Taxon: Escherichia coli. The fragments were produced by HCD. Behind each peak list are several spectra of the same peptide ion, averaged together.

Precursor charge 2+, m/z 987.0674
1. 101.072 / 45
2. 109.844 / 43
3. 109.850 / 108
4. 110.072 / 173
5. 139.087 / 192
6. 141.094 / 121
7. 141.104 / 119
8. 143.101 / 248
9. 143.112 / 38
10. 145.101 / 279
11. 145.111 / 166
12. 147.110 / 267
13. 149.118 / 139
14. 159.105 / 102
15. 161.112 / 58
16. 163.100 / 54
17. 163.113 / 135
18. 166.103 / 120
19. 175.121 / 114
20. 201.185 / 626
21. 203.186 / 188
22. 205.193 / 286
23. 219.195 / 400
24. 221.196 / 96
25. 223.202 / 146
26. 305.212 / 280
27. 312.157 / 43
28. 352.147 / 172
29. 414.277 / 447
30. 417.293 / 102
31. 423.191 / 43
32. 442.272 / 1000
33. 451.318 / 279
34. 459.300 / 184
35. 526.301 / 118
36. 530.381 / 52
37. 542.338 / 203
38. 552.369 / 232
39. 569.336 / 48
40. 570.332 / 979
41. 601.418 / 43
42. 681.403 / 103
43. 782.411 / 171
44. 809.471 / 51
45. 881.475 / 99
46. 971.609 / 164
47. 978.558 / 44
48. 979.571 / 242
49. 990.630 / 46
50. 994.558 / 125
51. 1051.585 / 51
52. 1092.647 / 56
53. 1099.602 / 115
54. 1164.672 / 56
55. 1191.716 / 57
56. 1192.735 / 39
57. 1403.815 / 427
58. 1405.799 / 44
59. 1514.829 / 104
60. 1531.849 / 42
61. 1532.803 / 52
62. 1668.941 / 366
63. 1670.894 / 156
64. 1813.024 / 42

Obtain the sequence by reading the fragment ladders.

The 2+ precursor ion, m/z 987.0674, has neutral mass 1972.120 Da.

y-ion series, C-terminus onward, starting at 19.018 (water plus a proton):
y1 451.318: +432.300 = K(+304.21)
y2 552.369: +101.051 = T
y3 681.403: +129.034 = E
y4 809.471: +128.068 = Q
y6 979.571: +170.100 = a gap that could be A + V, or G + L/I
y7 1092.647: +113.076 = L/I
y8 1191.716: +99.069 = V
y10 1403.815: +212.099 = a gap that could be D + P
Last y -> MH+ (whole peptide): 569.31 = a gap that could be H + Q, after taking off the terminal +304.21

The b ions, taken from the N-terminus, build up from a proton (1.007):
b1 442.272: +441.265 = H with the terminal +304.21
b2 570.332: +128.060 = Q
b4 782.411: +212.079 = a gap that could be D + P
b5 881.475: +99.064 = V
b6 994.558: +113.083 = L/I
b7 1051.585: +57.027 = G
b8 1164.672: +113.087 = L/I

Result: [+304.2054]-HQ[212.079 Da]VLGLQETK[+304.2054], incomplete where a mass is shown. Any L could be I.

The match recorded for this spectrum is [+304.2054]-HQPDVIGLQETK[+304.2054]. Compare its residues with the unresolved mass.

212.079 Da is PD, whose residues add up to 212.080.
The whole peptide comes to 1972.120 Da, against 1972.120 measured.

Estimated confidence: secure, 99%
Identified fragments: [(101.072, "imm. Q"), (110.072, "imm. H"), (305.212, "whole tag"), (312.157, "internal PDV"), (414.277, "a1"), (442.272, "b1"), (451.318, "y1"), (526.301, "b7++"), (542.338, "a2"), (552.369, "y2"), (570.332, "b2"), (681.403, "y3"), (782.411, "b4"), (809.471, "y4"), (881.475, "b5"), (978.558, "p-NH3++"), (979.571, "y6"), (994.558, "b6"), (1051.585, "b7"), (1092.647, "y7"), (1164.672, "b8"), (1191.716, "y8"), (1192.735, "y8 M+1"), (1403.815, "y10"), (1514.829, "y11-NH3"), (1531.849, "y11")]